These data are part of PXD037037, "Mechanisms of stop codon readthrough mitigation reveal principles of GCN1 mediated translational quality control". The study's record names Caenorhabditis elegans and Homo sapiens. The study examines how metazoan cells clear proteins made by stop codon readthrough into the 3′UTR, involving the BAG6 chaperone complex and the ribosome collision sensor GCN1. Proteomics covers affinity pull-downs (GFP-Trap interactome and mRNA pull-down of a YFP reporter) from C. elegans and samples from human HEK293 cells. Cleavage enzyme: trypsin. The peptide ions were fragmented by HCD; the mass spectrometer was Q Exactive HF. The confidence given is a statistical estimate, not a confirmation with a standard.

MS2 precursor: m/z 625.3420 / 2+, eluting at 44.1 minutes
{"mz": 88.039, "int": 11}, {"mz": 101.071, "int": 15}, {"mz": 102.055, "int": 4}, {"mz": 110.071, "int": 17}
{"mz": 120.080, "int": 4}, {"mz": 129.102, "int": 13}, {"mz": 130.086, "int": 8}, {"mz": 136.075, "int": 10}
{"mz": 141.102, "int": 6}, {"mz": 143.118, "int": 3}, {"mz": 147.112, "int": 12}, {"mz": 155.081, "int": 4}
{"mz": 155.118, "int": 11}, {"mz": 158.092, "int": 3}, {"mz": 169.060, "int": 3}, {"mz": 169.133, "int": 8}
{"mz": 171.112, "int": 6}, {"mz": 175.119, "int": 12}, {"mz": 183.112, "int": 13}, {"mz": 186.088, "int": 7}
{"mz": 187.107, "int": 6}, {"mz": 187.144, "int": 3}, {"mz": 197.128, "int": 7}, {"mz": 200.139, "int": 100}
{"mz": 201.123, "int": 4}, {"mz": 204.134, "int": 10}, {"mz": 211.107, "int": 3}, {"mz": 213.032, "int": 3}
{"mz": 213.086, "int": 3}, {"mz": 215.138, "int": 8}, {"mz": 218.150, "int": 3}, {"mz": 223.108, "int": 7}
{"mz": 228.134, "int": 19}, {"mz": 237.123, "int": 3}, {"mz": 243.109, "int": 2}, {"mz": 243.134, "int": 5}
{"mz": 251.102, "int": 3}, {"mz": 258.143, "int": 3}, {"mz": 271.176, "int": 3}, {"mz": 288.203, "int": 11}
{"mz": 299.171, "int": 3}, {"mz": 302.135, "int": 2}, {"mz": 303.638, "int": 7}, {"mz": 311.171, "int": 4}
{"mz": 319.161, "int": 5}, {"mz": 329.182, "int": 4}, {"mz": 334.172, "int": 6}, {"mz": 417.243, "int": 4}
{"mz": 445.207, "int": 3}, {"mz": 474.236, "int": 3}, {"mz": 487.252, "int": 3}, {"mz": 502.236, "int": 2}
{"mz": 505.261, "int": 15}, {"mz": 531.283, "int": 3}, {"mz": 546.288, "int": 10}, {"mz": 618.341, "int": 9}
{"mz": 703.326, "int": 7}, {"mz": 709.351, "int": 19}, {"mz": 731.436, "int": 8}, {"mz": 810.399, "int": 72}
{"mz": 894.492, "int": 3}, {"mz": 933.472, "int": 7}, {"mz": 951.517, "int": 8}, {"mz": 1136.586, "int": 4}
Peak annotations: y1 at 147.112, y2 at 204.134, y3 at 319.161, y4 at 505.261, y5 at 618.341, y6 at 731.436, y7 at 894.492, y8 at 951.517, y10 at 1136.586, b2 at 171.112, b3 at 299.171, y1-H2O at 129.102, y1-NH3 at 130.086, y2-NH3 at 187.107, y3-NH3 at 302.135, y4-H2O at 487.252, y9-H2O++ at 531.283, b5-NH3 at 502.236, a2 at 143.118, a3 at 271.176, int GQG at 243.109, imm D at 88.039, imm Q at 101.071, imm Y at 136.075
Ranked matches: {"IGQGYLIK[Carboxymethyl]DGK": "fair"}